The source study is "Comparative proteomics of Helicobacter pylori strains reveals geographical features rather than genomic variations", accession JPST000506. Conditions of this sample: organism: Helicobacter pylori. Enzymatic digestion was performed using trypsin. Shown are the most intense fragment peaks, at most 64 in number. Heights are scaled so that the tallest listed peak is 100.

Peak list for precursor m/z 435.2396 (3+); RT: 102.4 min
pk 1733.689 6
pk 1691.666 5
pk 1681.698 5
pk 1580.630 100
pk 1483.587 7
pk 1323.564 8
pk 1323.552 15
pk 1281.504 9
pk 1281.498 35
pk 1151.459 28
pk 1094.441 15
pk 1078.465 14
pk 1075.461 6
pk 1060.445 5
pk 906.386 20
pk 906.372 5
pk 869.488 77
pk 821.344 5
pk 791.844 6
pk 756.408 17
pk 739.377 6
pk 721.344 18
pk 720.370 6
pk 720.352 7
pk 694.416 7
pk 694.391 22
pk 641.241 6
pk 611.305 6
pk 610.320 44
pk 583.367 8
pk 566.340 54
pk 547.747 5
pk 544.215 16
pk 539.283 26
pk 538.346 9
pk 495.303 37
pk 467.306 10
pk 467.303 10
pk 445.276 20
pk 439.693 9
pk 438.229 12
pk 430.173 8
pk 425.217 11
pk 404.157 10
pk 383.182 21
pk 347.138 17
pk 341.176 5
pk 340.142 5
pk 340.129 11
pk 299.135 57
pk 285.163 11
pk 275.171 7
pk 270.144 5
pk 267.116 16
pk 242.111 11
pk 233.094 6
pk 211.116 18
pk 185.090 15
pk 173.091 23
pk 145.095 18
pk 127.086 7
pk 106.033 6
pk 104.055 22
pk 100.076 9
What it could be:
  (+57.02)-ARPLAQATYQK	65%
  something unlisted	35%
Observed mass: 1302.697 Da
Identified fragments:
y4^2	270.144
y2	275.171
b2	285.163
y3	438.229
a4	467.306
b4	495.303
a5	538.346
y4	539.283
b5	566.340
y5	610.320
b6	694.391
y6-18	720.370
y6-17	721.344